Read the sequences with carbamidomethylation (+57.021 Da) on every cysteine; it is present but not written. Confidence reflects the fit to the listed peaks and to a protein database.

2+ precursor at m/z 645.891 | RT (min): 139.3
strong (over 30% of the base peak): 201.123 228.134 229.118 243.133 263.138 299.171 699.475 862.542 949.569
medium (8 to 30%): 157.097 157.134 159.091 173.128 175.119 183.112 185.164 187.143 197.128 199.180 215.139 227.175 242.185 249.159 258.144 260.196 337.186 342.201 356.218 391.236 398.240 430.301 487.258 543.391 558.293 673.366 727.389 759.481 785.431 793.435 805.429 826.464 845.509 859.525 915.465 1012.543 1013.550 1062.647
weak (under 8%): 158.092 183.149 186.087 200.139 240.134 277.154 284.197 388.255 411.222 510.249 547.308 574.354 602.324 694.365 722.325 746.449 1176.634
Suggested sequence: DLISYGVIGLIK, probability 90%
Mods: none; Chemical formula: C61H103N13O17; Intensity explained: 39%; Bond coverage: 7 of 11; Source protein: RNA polymerase sigma factor FliA (fliA, O67268); Order not shown by the fragments: D1-L2, G6-V7, G9-L10, I11-K12
Assigned peaks: 260.196 = y2, 430.301 = y4, 543.391 = y5, 699.475 = y7, 862.542 = y8, 949.569 = y9, 1062.647 = y10, 229.118 = b2, 342.201 = b3, 242.185 = y2-H2O, 845.509 = y8-NH3, 411.222 = b4-H2O, 201.123 = a2, 284.197 = int IGL

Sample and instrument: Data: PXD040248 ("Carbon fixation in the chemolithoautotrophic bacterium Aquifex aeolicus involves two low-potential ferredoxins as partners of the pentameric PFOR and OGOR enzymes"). This one is from Aquifex aeolicus. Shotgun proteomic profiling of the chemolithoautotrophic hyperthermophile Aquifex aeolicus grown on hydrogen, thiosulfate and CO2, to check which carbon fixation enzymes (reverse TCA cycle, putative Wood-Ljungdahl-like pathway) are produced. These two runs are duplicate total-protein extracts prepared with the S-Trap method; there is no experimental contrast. Sample conditions: strain: VF5; material: cells; medium: SME mineral medium with thiosulfate under H2/CO2; time: late exponential phase; extract: total protein extract (5% SDS), S-Trap digestion. enzyme=trypsin. These are HCD spectra acquired on Q Exactive.